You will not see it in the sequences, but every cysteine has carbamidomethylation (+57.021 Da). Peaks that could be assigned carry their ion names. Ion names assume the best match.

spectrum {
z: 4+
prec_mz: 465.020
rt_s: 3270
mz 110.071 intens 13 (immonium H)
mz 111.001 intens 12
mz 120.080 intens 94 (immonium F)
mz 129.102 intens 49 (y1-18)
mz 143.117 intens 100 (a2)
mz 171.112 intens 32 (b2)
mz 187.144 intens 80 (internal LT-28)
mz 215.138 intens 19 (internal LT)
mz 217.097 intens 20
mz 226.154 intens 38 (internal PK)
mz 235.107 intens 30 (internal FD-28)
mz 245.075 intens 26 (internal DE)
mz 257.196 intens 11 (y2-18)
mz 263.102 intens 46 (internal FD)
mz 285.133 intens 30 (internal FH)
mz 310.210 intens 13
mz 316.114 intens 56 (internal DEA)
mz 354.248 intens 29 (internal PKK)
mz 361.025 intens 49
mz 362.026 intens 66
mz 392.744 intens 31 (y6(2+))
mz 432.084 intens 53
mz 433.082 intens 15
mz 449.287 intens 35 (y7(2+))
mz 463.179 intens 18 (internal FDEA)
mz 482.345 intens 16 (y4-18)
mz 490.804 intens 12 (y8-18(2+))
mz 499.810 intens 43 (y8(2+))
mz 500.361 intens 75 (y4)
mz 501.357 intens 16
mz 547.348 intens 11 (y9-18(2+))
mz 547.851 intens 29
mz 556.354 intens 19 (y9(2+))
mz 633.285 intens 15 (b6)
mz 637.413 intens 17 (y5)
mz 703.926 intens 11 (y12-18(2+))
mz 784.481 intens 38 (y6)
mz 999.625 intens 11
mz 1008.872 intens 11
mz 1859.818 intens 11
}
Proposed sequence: AVFDEAILTIFHPKKK
Confidence in the match: 99%
Chemical formula: C89H141N21O22
Matched intensity: 76%
Cleavages seen: 8 of 15
Protein: Rho-related GTP-binding protein RhoJ (RHOJ, Q9H4E5)
Protein's organism: Homo sapiens
Precursor neutral mass: 1856.051 Da

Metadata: The sample analysed here came from Homo sapiens. Protease used: trypsin. The peptide ions were fragmented by HCD.